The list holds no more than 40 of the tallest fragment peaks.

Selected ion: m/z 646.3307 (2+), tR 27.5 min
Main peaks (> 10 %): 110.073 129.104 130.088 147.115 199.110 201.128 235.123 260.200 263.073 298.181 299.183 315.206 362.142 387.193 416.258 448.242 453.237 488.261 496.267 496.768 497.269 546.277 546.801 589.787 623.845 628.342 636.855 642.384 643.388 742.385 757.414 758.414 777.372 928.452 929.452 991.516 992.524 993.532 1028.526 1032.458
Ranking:
1) ISADKATDDDIK (very likely)
Modified residues: none | Calculated monoisotopic mass: 1290.6303 Da | Error: +12.8 ppm | Matched intensity: 23% | Bond coverage: 6 of 11 | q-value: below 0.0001 | Precursor neutral mass: 1290.647 Da | Stretches of unproven order: A3-D4, A6-D10
Ion assignments: 260.200 [y2], 129.104 [y1-H2O], 147.115 [y1], 589.787 [y11^2], 1032.458 [b10], 777.372 [y7], 130.088 [y1-NH3], 387.193 [b4], 453.237 [y8^2], 201.128 [b2]
Probably co-isolated: M[Oxidation]DVDANPDTPAK, 2+, precursor 645.30. Ions: 263.073 [b2], 315.206 [y3], 362.142 [b3], 416.258 [y4], 628.342 [y6], 742.385 [y7], 928.452 [y9]

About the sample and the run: Conditions of this sample: material: bacterial cells; medium: meat simulation medium; time: exponential growth phase. Proteolysis: trypsin. MS2 spectra: HCD, acquired on Q Exactive HF-X.